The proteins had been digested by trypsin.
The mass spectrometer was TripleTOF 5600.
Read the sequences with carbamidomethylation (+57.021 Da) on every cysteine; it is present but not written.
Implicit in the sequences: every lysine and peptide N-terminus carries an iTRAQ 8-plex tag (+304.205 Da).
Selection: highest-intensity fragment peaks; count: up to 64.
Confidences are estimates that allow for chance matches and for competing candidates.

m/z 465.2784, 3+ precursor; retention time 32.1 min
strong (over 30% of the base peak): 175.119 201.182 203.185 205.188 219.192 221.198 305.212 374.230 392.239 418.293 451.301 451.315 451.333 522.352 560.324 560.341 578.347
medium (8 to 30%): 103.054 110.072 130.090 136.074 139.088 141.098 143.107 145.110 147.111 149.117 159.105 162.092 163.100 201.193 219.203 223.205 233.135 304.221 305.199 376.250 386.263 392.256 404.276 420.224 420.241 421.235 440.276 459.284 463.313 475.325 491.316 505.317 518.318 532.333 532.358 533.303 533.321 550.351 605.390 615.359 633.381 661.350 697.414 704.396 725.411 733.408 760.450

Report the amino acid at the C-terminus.
Lysine (K)

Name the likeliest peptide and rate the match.
SVSFFAK (prob. 99%)

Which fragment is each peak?
305.212 intact tag
392.239 b1
451.315 y1
459.284 parent-H2O 3+
463.313 a2
491.316 b2
522.352 y2
550.351 a3
560.341 b3-H2O
578.347 b3
697.414 parent 2+
725.411 b4

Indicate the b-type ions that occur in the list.
b1, b2, b3 and b4.

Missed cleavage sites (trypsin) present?
None.

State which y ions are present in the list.
y1 and y2.

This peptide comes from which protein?
Elongator complex protein 6 (ELP6, A0ABI8AQC8), residues 260 to 266.